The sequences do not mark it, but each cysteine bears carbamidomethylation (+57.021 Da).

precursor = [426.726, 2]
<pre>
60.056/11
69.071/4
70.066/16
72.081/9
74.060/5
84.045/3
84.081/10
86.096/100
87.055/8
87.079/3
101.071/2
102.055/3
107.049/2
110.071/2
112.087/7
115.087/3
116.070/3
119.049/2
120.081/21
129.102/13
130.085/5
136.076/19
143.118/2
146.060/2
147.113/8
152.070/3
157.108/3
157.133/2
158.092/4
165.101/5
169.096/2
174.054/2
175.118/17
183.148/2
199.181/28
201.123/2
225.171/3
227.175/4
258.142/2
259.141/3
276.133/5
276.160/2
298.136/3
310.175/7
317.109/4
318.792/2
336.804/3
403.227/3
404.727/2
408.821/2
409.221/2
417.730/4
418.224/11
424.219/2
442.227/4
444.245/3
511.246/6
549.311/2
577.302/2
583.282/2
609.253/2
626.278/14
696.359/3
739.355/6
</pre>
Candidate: IIDSNYK (confident, 99%)
Mods: none; Share of listed intensity explained: 54%; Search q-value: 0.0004; From protein: Protein SSO2 (SSO2, P39926); Location: 135-141; Taxon: Saccharomyces cerevisiae; Neutral mass: 851.437 Da; Stretches of unproven order: none
Peak labels: 147.11: y1; 310.18: y2; 424.22: y3; 511.25: y4; 626.28: y5; 739.36: y6; 227.18: b2; 129.10: y1-H2O; 130.09: y1-NH3; 609.25: y5-NH3; 199.18: a2; 317.11: DSN internal; 84.08: immonium K-NH3; 86.10: immonium L/I; 87.06: immonium N; 136.08: immonium Y

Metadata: The material is from Saccharomyces cerevisiae. Experimental condition: strain: S288c (ATCC 204508); material: tryptic digest of whole cells with spiked-in protein digests; spike-in mixture: sample 1. Protease for the digest: trypsin. Which instrument and fragmentation? Q Exactive and HCD.